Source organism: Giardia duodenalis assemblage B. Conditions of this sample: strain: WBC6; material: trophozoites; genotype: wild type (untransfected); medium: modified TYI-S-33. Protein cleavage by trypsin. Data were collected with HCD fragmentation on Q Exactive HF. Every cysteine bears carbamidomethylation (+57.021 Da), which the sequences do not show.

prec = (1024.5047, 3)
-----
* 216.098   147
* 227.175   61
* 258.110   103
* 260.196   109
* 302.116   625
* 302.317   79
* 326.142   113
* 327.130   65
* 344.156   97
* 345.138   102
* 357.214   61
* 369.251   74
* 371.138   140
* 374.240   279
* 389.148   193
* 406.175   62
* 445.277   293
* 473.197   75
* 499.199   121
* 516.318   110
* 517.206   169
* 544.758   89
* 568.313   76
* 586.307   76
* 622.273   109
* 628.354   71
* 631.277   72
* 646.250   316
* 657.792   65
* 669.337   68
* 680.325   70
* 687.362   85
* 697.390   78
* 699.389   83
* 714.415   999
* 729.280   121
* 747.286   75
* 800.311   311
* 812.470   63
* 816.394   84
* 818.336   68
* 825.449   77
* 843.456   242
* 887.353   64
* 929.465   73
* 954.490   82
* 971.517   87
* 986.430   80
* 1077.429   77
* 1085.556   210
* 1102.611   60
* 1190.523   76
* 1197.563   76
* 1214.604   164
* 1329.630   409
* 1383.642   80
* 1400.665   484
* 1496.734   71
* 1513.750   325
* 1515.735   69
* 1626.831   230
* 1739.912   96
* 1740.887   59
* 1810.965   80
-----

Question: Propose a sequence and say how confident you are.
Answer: [+42.0106]-MQSQETACVLAAIILADENQEPTAANLK, high

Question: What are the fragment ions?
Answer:
260.20	y(2)
374.24	y(3)
445.28	y(4)
516.32	y(5)
714.42	y(7)
843.46	y(8)
971.52	y(9)
1085.56	y(10)
1214.60	y(11)
1329.63	y(12)
1400.67	y(13)
1513.75	y(14)
1626.83	y(15)
1739.91	y(16)
1810.97	y(17)
302.12	b(2)
389.15	b(3)
517.21	b(4)
646.25	b(5)
818.34	b(7)
1077.43	b(9)
1190.52	b(10)
357.21	y(3)-NH3
697.39	y(7)-NH3
825.45	y(8)-H2O
954.49	y(9)-NH3
1197.56	y(11)-NH3
1383.64	y(13)-NH3
1496.73	y(14)-NH3
371.14	b(3)-H2O
499.20	b(4)-H2O
729.28	b(6)-H2O
216.10	QS internal
227.18	II internal
258.11	QE internal
327.13	SQE-H2O internal
344.16	QSQ internal
345.14	SQE internal
369.25	LAAI internal
473.20	QSQE internal
568.31	PTAANL internal

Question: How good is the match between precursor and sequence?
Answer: Theoretical m/z 1024.5056; mass error -0.9 ppm.

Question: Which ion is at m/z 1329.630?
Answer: mz=1329.630; ion=y(12); description=the last 12 residues (DENQEPTAANLK), charge 1+

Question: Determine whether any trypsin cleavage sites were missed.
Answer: It has none.

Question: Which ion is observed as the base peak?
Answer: You are looking at y(7) at m/z 714.415, which corresponds to the last 7 residues (PTAANLK), charge 1+.